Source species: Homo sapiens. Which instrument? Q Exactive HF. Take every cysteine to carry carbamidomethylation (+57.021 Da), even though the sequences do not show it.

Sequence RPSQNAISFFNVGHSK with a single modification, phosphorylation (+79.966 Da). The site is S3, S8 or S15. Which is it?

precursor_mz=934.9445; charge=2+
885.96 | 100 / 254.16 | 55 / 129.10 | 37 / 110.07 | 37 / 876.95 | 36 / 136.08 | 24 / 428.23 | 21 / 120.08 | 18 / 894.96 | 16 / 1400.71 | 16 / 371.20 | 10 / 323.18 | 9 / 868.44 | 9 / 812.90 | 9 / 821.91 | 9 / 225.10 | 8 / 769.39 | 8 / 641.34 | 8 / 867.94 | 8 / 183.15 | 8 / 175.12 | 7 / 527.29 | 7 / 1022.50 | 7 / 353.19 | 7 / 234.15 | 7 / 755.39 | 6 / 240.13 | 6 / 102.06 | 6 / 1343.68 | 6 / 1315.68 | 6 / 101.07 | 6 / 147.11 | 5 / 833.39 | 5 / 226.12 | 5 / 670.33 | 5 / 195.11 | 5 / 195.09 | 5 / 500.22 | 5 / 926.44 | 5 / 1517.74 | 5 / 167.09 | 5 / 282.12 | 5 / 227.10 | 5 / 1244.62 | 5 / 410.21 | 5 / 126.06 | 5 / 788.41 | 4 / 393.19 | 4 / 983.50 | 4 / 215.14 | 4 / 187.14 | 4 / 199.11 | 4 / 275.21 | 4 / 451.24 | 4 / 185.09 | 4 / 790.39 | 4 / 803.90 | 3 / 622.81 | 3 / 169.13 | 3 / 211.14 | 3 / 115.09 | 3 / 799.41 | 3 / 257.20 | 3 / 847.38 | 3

Take b7+ at 847.38 and y9+ at 1022.50: this evidence fits S3 and not S8. With the modification on S3 there is a fit to y3+ at 371.20, y4+ at 428.23 and y6+ at 641.34; with it on S15 there is not. The modification sits at S3, so the peptide is RPS[Phospho]QNAISFFNVGHSK.

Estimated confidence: 0.99
Matched peaks: y1+ = 147.11, y2+ = 234.15, y3+ = 371.20, y4+ = 428.23, y5+ = 527.29, y6+ = 641.34, y7+ = 788.41, y9+ = 1022.50, b2+ = 254.16, b7+ = 847.38, y1-H2O+ = 129.10, y3-H2O+ = 353.19, y4-H2O+ = 410.21, y14-H3PO4+ = 1517.74, b3-H3PO4+ = 323.18, b4-H3PO4+ = 451.24, b9-H3PO4+ = 983.50, b11-H3PO4+ = 1244.62, b11-H3PO4++ = 622.81, b12-H3PO4+ = 1343.68, b13-H3PO4+ = 1400.71, b14-H3PO4++ = 769.39, b15-H3PO4++ = 812.90, parent-H3PO4++ = 885.96, parent-NH3++ = 926.44, internal GH-CO = 167.09, internal GH = 195.09, internal HS = 225.10, internal GHS = 282.12, immonium Q = 101.07, immonium H = 110.07, immonium F = 120.08